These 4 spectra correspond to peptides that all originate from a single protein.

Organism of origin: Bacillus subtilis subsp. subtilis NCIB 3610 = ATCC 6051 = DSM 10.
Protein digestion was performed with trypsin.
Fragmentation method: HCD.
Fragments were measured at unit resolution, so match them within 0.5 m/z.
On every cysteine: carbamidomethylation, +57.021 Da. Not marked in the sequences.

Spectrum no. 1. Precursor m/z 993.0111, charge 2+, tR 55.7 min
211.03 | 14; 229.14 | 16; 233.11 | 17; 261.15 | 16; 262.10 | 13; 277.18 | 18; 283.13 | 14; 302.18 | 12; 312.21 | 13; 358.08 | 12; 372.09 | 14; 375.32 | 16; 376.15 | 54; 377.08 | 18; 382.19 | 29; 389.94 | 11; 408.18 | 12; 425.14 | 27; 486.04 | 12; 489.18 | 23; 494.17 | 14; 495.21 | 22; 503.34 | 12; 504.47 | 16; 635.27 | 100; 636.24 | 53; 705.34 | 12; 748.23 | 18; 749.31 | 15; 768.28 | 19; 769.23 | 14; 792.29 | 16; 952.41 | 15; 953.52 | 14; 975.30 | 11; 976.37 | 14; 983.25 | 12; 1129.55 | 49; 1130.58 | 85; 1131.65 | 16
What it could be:
  VEM(+15.99)IFGYPGGAVLPIYDK	0.99
Assigned peaks: 262.10 y2; 425.14 y3; 635.27 y5; 748.23 y6; 1129.55 y11; 229.14 b2; 376.15 b3; 489.18 b4; 408.18 y3-17; 211.03 b2-18; 358.08 b3-18; 377.08 b3 M+1

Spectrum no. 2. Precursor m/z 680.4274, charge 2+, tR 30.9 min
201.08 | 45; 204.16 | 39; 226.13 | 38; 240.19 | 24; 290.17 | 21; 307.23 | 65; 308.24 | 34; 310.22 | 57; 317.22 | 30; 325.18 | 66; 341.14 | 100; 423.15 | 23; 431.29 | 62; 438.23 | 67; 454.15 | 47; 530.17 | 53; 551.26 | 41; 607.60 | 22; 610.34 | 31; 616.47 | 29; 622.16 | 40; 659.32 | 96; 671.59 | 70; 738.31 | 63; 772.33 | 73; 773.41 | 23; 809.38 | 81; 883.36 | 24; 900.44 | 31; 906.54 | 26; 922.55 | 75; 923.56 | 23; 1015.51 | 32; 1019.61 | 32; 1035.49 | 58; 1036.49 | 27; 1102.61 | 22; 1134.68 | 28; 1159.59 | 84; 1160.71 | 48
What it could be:
  KPVILAGAGVLHGK	0.99
Assigned peaks: 204.16 y2; 341.14 y3; 454.15 y4; 610.34 y6; 738.31 y8; 809.38 y9; 922.55 y10; 1035.49 y11; 1134.68 y12; 616.47 y13^2; 226.13 b2; 325.18 b3; 438.23 b4; 551.26 b5; 906.54 b10; 1019.61 b11; 307.23 b3-18; 671.59 p-18^2; 923.56 y10 M+1; 1036.49 y11 M+1

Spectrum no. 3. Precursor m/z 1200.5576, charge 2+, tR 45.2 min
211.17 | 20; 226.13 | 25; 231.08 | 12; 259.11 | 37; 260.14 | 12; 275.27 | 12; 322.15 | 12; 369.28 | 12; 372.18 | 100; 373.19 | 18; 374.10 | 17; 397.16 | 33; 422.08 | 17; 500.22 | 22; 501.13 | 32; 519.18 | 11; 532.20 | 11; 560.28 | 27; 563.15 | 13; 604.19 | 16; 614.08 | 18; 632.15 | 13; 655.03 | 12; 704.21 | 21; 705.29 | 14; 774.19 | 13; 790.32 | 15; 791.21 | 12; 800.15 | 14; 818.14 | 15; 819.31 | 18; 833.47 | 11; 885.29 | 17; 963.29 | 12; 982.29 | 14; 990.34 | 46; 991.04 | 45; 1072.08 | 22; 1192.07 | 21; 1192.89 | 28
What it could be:
  EEYPLWYVDNEEEGFKPQK	0.99
Assigned peaks: 275.27 y2; 372.18 y3; 500.22 y4; 704.21 y6; 833.47 y7; 990.34 y16^2; 259.11 b2; 422.08 b3; 519.18 b4; 632.15 b5; 818.14 b6; 501.13 b4-18; 614.08 b5-18; 800.15 b6-18; 963.29 b7-18; 231.08 a2; 604.19 a5; 790.32 a6; 373.19 y3 M+1

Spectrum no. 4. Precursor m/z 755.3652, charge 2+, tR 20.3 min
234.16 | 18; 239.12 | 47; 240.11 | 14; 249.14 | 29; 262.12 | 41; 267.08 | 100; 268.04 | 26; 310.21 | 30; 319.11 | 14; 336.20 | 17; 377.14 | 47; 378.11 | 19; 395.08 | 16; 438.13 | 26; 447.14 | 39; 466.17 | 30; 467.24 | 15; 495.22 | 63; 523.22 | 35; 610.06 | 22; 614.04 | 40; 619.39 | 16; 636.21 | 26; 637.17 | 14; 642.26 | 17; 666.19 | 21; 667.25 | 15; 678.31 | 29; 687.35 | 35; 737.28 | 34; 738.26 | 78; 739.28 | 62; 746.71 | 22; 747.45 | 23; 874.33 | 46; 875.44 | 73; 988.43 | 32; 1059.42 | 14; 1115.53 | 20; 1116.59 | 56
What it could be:
  HEQGAIHAAEGYAR	0.99
Assigned peaks: 466.17 y4; 666.19 y6; 737.28 y7; 874.33 y8; 438.13 y8^2; 1115.53 y11; 267.08 b2; 395.08 b3; 523.22 b5; 636.21 b6; 249.14 b2-18; 377.14 b3-18; 239.12 a2; 495.22 a5; 637.17 b6 M+1

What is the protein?
Acetolactate synthase large subunit (ilvB, P37251).

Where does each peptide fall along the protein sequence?
VEMIFGYPGGAVLPIYDK (33-50), HEQGAIHAAEGYAR (63-76), KPVILAGAGVLHGK (219-232), EEYPLWYVDNEEEGFKPQK (364-382).

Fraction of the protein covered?
They cover 65 of 574 residues (11%).